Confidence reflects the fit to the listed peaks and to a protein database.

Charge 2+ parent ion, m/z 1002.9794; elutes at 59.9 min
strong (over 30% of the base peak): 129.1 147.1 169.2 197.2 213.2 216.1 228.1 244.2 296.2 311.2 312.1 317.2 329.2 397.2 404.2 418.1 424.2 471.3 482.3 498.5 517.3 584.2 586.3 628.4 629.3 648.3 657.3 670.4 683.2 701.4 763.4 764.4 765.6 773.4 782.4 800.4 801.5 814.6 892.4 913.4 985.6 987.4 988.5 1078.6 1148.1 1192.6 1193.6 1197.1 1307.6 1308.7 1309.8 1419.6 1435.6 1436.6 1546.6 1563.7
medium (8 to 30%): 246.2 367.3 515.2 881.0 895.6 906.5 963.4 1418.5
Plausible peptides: {"INTLQQDNDAEDMISAVK": "firm"}
Calculated monoisotopic mass: 2003.9470 Da
Precursor mass error: -1.4 ppm
Bond coverage: 16 of 17
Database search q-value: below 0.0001
Neutral mass: 2003.944 Da
Residues whose order the peaks leave open: I1-N2
Matched peaks:
y1 147.1
y2 246.2
y3 317.2
y4 404.2
y5 517.3
y6 648.3
y7 763.4
y8 892.4
y9 963.4
y9²⁺ 482.3
y10 1078.6
y11 1192.6
y12 1307.6
y13 1435.6
y14 1563.7
y14²⁺ 782.4
b2 228.1
b3 329.2
y1-H2O 129.1
y13-NH3 1418.5
b3-H2O 311.2
a6 670.4
y11 isotope 1193.6
y12 isotope 1308.7
y13 isotope 1436.6

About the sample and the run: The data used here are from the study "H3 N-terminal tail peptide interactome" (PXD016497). The sample was sourced from Xenopus laevis. Recorded for this sample: material: egg extract; extract: biotinylated H3.3 N-terminal tail peptide pull-down, streptavidin beads. Enzymatic digestion was performed using trypsin. Setup: Orbitrap Fusion, HCD. Fragment masses are of low resolution, good to about 0.5 m/z.